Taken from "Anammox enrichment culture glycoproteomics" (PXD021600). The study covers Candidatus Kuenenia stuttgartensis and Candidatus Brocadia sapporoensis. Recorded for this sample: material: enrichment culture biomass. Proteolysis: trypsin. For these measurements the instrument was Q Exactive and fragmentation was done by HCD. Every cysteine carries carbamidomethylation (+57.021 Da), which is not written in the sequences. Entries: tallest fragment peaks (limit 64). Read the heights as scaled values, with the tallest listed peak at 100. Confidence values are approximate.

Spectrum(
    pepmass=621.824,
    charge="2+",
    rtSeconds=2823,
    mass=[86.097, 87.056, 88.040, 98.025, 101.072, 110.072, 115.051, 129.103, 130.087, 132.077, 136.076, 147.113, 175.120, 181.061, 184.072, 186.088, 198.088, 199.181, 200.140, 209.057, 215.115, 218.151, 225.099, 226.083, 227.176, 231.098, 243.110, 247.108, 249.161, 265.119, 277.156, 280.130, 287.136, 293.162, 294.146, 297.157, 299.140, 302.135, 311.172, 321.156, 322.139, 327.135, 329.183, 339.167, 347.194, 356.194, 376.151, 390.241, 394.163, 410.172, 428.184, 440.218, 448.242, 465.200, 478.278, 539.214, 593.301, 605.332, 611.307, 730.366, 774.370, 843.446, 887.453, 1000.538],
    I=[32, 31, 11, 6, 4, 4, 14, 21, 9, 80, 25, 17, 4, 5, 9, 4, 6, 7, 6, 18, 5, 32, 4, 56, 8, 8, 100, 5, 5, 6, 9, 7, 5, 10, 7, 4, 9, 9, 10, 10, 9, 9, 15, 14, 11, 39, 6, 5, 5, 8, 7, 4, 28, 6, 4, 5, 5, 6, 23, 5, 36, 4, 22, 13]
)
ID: NQLIYYTEAK
Posterior probability: 0.99
Formula: C57H87N13O18; Matched intensity: 73%; Cleavages seen: 8 of 9; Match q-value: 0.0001; Observed mass: 1241.633 Da; Order taken from the database: N1-Q2
Explained peaks:
y1 147.11
y2 218.15
y3 347.19
y4 448.24
y5 611.31
y6 774.37
y7 887.45
y8 1000.54
b2 243.11
b3 356.19
y1-H2O 129.10
y1-NH3 130.09
y2-H2O 200.14
y3-H2O 329.18
y5-H2O 593.30
b2-H2O 225.10
b2-NH3 226.08
b3-NH3 339.17
a1 87.06
a2 215.12
internal LI-CO 199.18
internal LI 227.18
internal TE 231.10
internal YT-H2O 247.11
internal IY-CO 249.16
internal YT 265.12
internal IY 277.16
internal YY-CO 299.14
internal TEA 302.14
internal YY 327.14
internal YTE-H2O 376.15
internal LIY 390.24
internal YTE 394.16
internal YYT-H2O 410.17
internal YYT 428.18
internal IYY 440.22
internal YTEA 465.20
imm. L/I 86.10
imm. Q 101.07
imm. Y 136.08